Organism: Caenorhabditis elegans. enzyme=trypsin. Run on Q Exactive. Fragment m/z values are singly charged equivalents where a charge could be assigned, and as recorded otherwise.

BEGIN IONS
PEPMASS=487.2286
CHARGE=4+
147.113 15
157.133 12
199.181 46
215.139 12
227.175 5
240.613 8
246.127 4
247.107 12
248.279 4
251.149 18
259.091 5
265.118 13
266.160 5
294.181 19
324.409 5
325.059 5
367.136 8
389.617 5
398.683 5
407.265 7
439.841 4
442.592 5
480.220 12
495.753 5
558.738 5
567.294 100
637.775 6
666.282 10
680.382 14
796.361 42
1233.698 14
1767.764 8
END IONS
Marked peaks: y1 147.113, y6 796.361, y6 2+ 398.683, b2 251.149, b4 480.220, b4 2+ 240.613, b6 666.282, y2-H2O 266.160, internal LL-CO 199.181, internal LL 227.175, internal EE 259.091, internal HND 367.136
Likeliest peptide: IHNDADEELLSDFYHK 90%
PTMs: none
Calculated mass: 1944.8854 Da
Mass error: -0.0 ppm
Share of listed intensity explained: 41%
Bond coverage: 5 of 15
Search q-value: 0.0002
Taxon: Caenorhabditis elegans
Neutral mass: 1944.885 Da
Stretches of unproven order: I1-H2, N3-D4, A5-D6, E7-L10, S11-H15